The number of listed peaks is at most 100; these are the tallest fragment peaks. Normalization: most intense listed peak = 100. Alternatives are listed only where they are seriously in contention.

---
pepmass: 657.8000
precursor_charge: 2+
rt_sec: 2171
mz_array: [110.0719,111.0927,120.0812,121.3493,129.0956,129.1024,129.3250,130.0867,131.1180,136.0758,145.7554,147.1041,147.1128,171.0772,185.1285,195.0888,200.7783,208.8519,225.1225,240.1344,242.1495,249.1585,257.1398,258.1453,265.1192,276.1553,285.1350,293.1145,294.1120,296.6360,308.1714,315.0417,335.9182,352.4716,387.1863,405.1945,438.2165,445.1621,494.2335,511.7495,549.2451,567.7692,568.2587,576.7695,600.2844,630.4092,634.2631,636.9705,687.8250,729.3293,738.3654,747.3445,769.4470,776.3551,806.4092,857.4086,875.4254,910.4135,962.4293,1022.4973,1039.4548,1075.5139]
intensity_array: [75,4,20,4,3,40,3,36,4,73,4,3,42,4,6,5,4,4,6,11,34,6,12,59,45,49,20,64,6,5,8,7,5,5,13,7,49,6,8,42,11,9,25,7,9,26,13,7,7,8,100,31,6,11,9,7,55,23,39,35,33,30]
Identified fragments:
- immonium H, 110.07
- immonium F, 120.08
- y1-H2O, 129.10
- y1-NH3, 130.09
- immonium Y, 136.08
- y1, 147.11
- int. HG, 195.09
- int. FH-CO, 257.14
- y2-H2O, 258.15
- a2, 265.12
- y2, 276.16
- int. FH, 285.14
- b2, 293.11
- int. HGL, 308.17
- y3-H2O, 387.19
- y3, 405.19
- y7++, 438.22
- y8++, 511.75
- y4, 568.26
- b5, 634.26
- b6-H2O, 729.33
- y6, 738.37
- b6, 747.34
- y7-H2O, 857.41
- y7, 875.43
- b7, 910.41
- y8, 1022.50
- b8, 1039.45
Likeliest peptide: YEFHGLYEEK [90%]
Elemental formula: C62H83N13O19; Precursor mass error: -5.6 ppm; Bond coverage: 8 of 9; Precursor neutral mass: 1313.585 Da

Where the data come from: Origin (species): Homo sapiens. Fragmentation type: HCD.